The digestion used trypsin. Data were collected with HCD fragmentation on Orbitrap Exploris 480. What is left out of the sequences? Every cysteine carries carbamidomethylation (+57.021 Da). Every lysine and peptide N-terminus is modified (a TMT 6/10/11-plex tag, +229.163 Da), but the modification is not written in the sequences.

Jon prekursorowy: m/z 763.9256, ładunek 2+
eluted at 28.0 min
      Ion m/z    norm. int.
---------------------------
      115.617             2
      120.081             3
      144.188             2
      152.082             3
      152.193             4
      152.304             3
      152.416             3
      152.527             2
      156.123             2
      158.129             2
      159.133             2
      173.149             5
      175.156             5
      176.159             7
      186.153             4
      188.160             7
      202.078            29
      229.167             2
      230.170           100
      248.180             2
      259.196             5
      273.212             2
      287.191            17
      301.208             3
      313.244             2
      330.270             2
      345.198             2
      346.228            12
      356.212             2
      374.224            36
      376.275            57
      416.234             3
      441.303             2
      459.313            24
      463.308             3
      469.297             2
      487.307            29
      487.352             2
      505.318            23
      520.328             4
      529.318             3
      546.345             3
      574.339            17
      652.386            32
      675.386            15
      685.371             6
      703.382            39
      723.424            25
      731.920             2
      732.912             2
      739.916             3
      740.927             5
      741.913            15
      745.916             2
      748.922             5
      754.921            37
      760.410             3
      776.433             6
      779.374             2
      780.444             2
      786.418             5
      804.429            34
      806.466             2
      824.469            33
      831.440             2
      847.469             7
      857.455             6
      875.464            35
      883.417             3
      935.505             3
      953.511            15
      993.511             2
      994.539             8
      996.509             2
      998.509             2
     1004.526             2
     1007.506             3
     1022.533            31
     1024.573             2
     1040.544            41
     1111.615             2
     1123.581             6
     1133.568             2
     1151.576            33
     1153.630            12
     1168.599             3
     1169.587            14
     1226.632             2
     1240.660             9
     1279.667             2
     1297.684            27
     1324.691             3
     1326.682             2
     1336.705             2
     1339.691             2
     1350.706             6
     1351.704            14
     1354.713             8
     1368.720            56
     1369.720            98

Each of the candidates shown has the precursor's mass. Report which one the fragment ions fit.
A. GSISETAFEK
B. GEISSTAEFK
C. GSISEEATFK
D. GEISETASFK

Option A, GSISETAFEK. b and y ions matched in the spectrum: 18 for A, 14 for B, 13 for C and 8 for D.

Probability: 0.99
Explained peaks:
120.08,Imm-F
230.17,intact tag
259.20,a1
287.19,b1
346.23,a2
356.21,b2-H2O
374.22,b2
376.28,y1
459.31,a3
469.30,b3-H2O
487.31,b3
505.32,y2
546.35,a4
574.34,b4
652.39,y3
675.39,a5
685.37,b5-H2O
703.38,b5
723.42,y4
754.92,prec-H2O 2+
776.43,a6
786.42,b6-H2O
804.43,b6
806.47,y5-H2O
824.47,y5
847.47,a7
857.46,b7-H2O
875.46,b7
935.51,y6-H2O
953.51,y6
994.54,a8
1004.53,b8-H2O
1022.53,b8
1040.54,y7
1123.58,a9
1133.57,b9-H2O
1151.58,b9
1153.63,y8
1240.66,y9